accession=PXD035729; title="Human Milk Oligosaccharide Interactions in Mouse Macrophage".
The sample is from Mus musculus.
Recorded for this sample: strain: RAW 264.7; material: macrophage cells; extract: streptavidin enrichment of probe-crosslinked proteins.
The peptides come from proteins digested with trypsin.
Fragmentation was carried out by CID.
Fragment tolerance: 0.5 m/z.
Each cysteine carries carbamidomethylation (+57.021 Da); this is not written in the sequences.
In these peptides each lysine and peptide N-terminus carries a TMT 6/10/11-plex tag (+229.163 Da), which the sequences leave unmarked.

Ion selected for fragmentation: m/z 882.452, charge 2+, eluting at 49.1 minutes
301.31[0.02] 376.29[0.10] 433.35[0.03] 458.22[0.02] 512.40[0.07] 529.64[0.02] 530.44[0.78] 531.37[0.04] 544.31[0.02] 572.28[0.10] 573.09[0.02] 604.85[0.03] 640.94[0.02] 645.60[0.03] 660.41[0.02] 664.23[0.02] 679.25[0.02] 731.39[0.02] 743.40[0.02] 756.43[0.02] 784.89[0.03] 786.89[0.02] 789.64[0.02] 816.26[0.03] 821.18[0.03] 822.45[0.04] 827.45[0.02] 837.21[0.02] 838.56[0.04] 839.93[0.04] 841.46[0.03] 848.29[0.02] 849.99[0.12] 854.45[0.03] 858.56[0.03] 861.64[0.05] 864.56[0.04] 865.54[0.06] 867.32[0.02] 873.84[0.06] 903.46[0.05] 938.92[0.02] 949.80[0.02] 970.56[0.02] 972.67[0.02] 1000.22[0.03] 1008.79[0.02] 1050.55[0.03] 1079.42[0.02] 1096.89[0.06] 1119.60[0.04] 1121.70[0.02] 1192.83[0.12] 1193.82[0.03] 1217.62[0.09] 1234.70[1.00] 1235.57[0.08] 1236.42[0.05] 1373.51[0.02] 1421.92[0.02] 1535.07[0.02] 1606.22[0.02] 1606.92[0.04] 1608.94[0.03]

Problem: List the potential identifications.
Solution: NNNPSFSEDPGK
Certainty: firm

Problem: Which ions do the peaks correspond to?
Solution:
ion	m/z
y1	376.29
y2	433.35
b2	458.22
y3-H2O	512.40
y3	530.44
y3 13C	531.37
a3	544.31
b3	572.28
b3 13C	573.09
y4	645.60
y6	861.64
b6	903.46
b7-H2O	972.67
b8	1119.60
y9	1192.83
y9 13C	1193.82
b9-NH3	1217.62
b9	1234.70
b9 13C	1235.57